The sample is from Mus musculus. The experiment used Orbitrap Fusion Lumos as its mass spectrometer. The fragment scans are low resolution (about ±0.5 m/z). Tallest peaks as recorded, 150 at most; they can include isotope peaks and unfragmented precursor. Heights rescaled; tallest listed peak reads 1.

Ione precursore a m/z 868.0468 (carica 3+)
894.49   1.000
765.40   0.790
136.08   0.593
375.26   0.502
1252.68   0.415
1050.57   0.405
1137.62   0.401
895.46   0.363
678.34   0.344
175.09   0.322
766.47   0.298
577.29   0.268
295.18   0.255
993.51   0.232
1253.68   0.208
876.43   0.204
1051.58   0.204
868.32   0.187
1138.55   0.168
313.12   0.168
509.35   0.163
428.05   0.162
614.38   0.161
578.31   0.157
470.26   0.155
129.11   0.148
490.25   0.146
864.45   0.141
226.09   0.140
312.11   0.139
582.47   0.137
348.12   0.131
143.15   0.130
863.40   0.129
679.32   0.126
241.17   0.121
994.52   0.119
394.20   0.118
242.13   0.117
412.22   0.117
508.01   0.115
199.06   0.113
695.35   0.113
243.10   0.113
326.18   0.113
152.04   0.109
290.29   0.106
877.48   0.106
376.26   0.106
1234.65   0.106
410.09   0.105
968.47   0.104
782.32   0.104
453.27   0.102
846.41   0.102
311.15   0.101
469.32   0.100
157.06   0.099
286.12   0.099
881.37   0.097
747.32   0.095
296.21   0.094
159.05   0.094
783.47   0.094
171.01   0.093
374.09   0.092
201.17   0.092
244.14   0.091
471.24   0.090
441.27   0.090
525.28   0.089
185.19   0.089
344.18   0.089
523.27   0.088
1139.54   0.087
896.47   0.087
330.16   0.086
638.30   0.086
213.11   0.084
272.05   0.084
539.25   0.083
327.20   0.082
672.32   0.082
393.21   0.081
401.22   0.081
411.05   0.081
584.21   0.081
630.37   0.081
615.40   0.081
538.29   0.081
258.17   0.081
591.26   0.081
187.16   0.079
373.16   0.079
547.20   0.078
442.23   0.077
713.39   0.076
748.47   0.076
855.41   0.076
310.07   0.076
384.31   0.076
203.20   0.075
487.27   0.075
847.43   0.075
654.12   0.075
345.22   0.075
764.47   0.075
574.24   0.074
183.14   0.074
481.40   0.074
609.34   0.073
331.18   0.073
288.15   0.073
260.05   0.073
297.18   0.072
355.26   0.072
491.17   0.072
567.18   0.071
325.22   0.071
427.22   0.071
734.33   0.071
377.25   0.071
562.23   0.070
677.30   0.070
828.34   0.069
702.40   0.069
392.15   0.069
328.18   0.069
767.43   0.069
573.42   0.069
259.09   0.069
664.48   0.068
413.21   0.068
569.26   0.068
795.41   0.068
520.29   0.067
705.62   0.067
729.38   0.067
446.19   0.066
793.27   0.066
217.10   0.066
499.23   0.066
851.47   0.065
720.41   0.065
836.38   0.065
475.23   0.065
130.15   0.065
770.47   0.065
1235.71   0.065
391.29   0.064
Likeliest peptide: SANQSPQS(ph)VGGSGIDSGVESTSDSLR
Probability: 55%
Competing matches: SANQS(ph)PQSVGGSGIDSGVESTSDSLR (35%); SANQSPQSVGGS(ph)GIDSGVESTSDSLR (10%)
The site of the modification is ambiguous.
Protein: Phosphatidate phosphatase LPIN1 (Lpin1, Q91ZP3)
Taxon: Mus musculus
Neutral mass: 2601.119 Da
Fragment matches (first sequence):
mz,ion
175.09,y1
288.15,y2
375.26,y3
490.25,y4
577.29,y5
678.34,y6
765.40,y7
894.49,y8
993.51,y9
1050.57,y10
1137.62,y11
569.26,y11^2
1252.68,y12
159.05,b2
401.22,b4
713.39,b7
876.43,y8-H2O
470.26,b5-H2O
695.35,b7-H2O
782.32,b8-H3PO4
881.37,b9-H3PO4
376.26,y3+i
679.32,y6+i
766.47,y7+i
877.48,y8-H2O+i
895.46,y8+i
994.52,y9+i
1051.58,y10+i
1138.55,y11+i
1253.68,y12+i